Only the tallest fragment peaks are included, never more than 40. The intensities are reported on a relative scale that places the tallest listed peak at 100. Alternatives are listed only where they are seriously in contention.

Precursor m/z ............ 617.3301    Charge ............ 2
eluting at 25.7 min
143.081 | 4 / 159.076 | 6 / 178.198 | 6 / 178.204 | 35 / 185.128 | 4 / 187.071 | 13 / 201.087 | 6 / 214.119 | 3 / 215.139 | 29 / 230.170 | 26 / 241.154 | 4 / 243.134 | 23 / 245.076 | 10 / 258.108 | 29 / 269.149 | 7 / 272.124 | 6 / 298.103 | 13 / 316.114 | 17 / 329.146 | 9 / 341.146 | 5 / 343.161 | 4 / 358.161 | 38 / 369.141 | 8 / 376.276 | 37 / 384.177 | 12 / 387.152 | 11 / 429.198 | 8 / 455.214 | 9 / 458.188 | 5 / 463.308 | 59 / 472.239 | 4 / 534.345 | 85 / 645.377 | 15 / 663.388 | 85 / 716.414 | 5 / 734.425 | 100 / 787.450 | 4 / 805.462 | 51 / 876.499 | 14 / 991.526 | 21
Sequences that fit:
* LEDAAAEASK[TMT6plex] (prob. 99%)
PTMs: a TMT 6/10/11-plex tag on K10
Molecular formula: C49[13C]4H89N12[15N]O20
Explained intensity: 88%
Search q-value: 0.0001
Observed mass: 1232.646 Da
Assignments:
y5: 734.425
y4: 663.388
y3: 534.345
y2: 463.308
y6: 805.462
b3: 358.161
y1: 376.276
a2: 215.139
int. DAA: 258.108
whole tag: 230.170
b2: 243.134
y8: 991.526
int. EDA: 316.114
y4-18: 645.377
y7: 876.499
int. DA: 187.071
int. EDA-18: 298.103
int. EDAA: 387.152
int. ED: 245.076
int. DAAA: 329.146
b4: 429.198
int. AAE: 272.124
int. AS: 159.076
int. AE: 201.087
y5-18: 716.414
int. AA: 143.081
int. AAAE: 343.161
y6-18: 787.450
int. AAA: 214.119

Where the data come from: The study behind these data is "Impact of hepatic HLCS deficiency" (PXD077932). The biological source of the sample is Mus musculus. The sample: run type: fraction series; material: liver; genotype: Hlcs floxed; time: 24 h fasted; tmt mix: eGFP-injected control and iCre-injected Hlcs liver knockout; fraction: 18. Proteolysis was carried out with trypsin. Acquisition: HCD on Orbitrap Fusion Lumos.